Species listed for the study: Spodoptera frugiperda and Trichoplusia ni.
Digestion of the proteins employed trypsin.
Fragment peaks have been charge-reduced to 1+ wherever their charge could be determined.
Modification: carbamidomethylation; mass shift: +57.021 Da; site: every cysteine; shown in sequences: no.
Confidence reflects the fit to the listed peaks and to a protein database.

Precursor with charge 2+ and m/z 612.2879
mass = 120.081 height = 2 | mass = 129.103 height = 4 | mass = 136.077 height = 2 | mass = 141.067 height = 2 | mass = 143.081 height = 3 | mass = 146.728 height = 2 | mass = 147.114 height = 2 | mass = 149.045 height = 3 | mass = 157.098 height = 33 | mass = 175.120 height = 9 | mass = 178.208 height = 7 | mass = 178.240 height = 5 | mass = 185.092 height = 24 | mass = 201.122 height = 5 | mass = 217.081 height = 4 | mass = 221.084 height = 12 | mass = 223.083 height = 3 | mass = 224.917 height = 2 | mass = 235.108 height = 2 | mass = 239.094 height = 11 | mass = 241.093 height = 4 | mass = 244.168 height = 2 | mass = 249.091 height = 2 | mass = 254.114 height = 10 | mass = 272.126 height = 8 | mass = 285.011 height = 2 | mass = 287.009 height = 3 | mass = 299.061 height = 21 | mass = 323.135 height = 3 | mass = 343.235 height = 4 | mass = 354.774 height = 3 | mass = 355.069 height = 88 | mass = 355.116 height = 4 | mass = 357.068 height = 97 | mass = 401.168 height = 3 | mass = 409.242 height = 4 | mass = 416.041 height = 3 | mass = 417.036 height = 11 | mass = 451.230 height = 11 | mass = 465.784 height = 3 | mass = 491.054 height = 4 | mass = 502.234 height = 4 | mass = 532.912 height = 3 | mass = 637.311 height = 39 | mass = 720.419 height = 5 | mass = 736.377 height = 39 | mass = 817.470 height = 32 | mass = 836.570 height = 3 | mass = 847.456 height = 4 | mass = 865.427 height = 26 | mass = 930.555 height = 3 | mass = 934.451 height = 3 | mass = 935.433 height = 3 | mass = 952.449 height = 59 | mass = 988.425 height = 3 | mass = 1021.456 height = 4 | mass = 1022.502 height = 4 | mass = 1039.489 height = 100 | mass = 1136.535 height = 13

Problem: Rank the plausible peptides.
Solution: {"SPSSEVWFER": "99%"}

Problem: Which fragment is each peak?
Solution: y1 (175.120); y3 (451.230); y4 (637.311); y5 (736.377); y6 (865.427); y7 (952.449); y8 (1039.489); y9 (1136.535); b2 (185.092); b3 (272.126); y7-H2O (934.451); y7-NH3 (935.433); b3-H2O (254.114); a2 (157.098); internal SE (217.081); internal PSSE (401.168); internal SEVW (502.234); Imm-F (120.081)

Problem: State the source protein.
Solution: Serine/threonine-protein kinase TOR (SFRICE_000979, A0A2H1WT31, Spodoptera frugiperda), residues 2201 to 2210; it is shared, with other genes numbering 2.

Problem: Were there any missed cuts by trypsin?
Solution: Missed cleavages: none.